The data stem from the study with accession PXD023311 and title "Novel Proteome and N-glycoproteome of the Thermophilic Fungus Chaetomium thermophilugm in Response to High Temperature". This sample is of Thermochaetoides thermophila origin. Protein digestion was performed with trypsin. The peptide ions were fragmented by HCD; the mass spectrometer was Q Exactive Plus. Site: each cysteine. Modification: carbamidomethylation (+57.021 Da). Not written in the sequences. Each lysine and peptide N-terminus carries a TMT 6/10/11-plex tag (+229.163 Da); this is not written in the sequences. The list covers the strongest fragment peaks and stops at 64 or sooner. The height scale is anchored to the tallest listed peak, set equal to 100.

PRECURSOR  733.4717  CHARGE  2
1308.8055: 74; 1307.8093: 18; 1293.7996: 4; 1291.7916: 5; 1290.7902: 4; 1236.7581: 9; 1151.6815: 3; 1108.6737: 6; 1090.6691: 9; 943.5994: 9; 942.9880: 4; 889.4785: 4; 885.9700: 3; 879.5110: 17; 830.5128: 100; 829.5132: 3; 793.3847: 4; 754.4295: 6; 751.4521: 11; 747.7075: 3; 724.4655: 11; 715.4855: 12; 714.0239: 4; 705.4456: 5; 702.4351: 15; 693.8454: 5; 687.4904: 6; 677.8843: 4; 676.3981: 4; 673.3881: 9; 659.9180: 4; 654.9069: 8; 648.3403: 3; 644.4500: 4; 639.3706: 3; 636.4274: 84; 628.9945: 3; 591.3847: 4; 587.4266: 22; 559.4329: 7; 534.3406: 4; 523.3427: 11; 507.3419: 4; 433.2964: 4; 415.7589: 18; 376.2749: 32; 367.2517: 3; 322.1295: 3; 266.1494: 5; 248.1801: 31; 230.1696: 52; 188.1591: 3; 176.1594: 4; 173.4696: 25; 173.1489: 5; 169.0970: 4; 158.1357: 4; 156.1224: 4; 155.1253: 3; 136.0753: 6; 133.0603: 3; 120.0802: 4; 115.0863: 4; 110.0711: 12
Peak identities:
mz,ion
376.2749,y(1) +K
523.3427,y(2) +F
636.4274,y(3) +L
751.4521,y(4) +N(+0.98)
879.5110,y(6) +GA
587.4266,b(1) +K
644.4500,b(2) +G
715.4855,b(3) +A
830.5128,b(4) +N(+0.98)
415.7589,b(4)++
943.5994,b(5) +L
1090.6691,b(6) +F
559.4329,a(1)
687.4904,a(3)
724.4655,p-H2O++
120.0802,Imm-F
230.1696,tag ion
Best hit: KGAN(+0.98)LFK - 99%
Calculated mass: 1464.9273 Da | Error: +1.1 ppm | Intensity explained: 54% | Bond coverage: 6 of 6 | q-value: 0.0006